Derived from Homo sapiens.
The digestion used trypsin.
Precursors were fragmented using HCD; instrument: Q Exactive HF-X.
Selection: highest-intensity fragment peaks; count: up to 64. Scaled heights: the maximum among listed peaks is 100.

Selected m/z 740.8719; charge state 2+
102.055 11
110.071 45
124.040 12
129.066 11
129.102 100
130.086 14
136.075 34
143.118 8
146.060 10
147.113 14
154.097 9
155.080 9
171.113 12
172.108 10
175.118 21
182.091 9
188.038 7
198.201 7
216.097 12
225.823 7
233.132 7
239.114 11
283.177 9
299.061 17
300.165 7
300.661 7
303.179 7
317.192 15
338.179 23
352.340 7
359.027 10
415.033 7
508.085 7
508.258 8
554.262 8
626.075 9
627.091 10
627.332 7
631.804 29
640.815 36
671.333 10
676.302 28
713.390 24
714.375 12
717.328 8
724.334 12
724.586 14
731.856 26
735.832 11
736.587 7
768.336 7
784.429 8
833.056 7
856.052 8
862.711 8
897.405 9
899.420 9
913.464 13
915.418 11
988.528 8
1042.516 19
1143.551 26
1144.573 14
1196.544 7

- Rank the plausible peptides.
  SLHTEEAPALDAAR
Confidence in the match: 99%

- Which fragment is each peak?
  175.12 [y1 +R], 317.19 [y3 +AA], 713.39 [y7], 784.43 [y8 +A], 913.46 [y9 +E], 1042.52 [y10 +E], 1143.55 [y11 +T], 640.82 [y12(2+) +H], 338.18 [b3 +SLH], 300.17 [y3-17], 631.80 [y12-18(2+)], 731.86 [p-18(2+)], 102.06 [immonium E], 110.07 [immonium H]